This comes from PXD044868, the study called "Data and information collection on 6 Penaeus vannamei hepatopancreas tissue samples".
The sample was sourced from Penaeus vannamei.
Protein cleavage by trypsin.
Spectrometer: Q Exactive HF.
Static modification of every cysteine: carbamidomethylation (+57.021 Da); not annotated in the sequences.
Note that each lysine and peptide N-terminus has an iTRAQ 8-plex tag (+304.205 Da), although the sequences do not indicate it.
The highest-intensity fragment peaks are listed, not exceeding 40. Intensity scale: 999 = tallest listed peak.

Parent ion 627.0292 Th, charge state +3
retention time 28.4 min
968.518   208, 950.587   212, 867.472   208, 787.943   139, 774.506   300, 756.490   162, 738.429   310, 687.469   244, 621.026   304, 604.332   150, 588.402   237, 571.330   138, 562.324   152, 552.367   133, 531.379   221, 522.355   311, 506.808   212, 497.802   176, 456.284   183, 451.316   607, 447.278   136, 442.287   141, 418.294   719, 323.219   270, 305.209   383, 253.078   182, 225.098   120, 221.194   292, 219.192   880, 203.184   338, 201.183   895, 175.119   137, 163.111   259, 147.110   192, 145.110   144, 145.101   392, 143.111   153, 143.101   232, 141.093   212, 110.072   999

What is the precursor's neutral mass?
Result 1878.066 Da; calc: (m/z − 1.00728) × 3.

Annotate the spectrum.
- immonium H, 110.072
- b1, 418.294
- y1, 451.316
- y2, 522.355
- y4, 738.429
- parent-H2O 3+, 621.026
- b5, 774.506
- b4, 687.469
- b3, 588.402
- b2, 531.379
- b7 2+, 506.808
- y5, 867.472
- y6, 968.518
- b6 2+, 456.284
- b7-H2O 2+, 497.802
- b5-H2O, 756.490
- b8-H2O 2+, 562.324
- b8 2+, 571.330
- b6-H2O 2+, 447.278
- internal SH, 225.098

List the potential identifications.
  LIGVSHTESEAK (high, 99%)

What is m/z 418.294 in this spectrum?
Ion: b1. m/z: 418.294. Corresponds to the first residue (L), charge 1+.

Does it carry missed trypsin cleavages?
It has none.

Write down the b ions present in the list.
b1, b2, b3, b4, b5, b6, b7 and b8.

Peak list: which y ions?
y1, y2, y4, y5 and y6.